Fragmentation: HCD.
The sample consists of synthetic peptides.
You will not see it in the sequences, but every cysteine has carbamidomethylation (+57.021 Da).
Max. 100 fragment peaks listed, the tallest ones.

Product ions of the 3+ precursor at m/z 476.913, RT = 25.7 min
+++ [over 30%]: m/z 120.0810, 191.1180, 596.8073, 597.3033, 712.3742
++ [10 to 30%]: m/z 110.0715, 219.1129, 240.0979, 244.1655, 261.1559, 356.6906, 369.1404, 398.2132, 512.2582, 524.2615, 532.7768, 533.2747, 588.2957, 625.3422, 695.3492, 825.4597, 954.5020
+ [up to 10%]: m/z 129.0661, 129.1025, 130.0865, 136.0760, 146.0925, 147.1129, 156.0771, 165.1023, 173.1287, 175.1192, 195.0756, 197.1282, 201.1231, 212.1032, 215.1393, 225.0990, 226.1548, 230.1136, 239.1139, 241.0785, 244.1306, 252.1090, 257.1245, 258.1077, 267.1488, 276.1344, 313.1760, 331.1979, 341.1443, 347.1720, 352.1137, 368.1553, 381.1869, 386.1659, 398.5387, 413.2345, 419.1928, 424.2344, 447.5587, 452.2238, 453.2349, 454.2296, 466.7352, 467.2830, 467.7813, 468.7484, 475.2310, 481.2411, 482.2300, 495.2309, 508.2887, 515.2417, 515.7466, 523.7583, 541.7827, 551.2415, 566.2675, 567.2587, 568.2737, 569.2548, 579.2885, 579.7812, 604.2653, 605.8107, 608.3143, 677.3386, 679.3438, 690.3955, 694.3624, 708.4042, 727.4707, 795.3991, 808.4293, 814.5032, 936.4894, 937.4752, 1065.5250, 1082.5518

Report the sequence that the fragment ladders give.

The precursor appears at m/z 476.913 with charge 3+; its neutral mass is 1427.717 Da.

y series, C-terminal end first, starting from the mass of water plus a proton (19.018):
y1 147.1129: +128.0951 = K
y2 261.1559: +114.0430 = N
y3 398.2132: +137.0573 = H
y4 512.2582: +114.0450 = N
y5 625.3422: +113.0840 = L/I
y6 712.3742: +87.0320 = S
y7 825.4597: +113.0855 = L/I
y8 954.5020: +129.0423 = E
y9 1082.5518: +128.0498 = Q
Between the last y ion and the whole peptide (MH+): 346.17 = a gap, not read here

b ladder, read from the N-terminal end, beginning with a proton (1.007):
b2 219.1129: +218.1056 = a gap consistent with A + F
b3 347.1720: +128.0591 = Q
b4 475.2310: +128.0590 = Q

What the steps support is {218.1056}QQELSLNHNK; they leave the rest open. L = Leu or Ile.

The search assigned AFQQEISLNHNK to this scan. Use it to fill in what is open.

218.1056: AF, 218.106 by calculation
Peptide mass: 1427.716 Da (calculated).

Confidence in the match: confident, 99%
Assigned peaks: 110.07 is Imm-H, 120.08 is Imm-F, 129.10 is y1-18, 130.09 is y1-17, 147.11 is y1, 173.13 is internal IS-28, 191.12 is a2, 201.12 is internal IS, 219.11 is b2, 230.11 is internal QE-28, 240.10 is internal QE-18, 244.13 is y2-17, 252.11 is internal NH, 257.12 is internal QQ, 258.11 is internal QE, 261.16 is y2, 276.13 is internal FQ, 313.18 is y5^2, 347.17 is b3, 356.69 is y6^2, 368.16 is internal QQE-18, 381.19 is y3-17, 386.17 is internal QQE, 398.21 is y3, 413.23 is y7^2, 452.22 is internal SLNH, 453.23 is y11^3, 468.75 is y8-18^2, 475.23 is b4, 495.23 is y4-17, 512.26 is y4, 532.78 is y9-18^2, 533.27 is y9-17^2, 541.78 is y9^2, 596.81 is y10-18^2, 597.30 is y10-17^2, 605.81 is y10^2, 608.31 is y5-17, 625.34 is y5, 679.34 is y11^2, 694.36 is y6-18, 695.35 is y6-17, 712.37 is y6, 808.43 is y7-17, 825.46 is y7, 936.49 is y8-18, 937.48 is y8-17, 954.50 is y8, 1065.53 is y9-17, 1082.55 is y9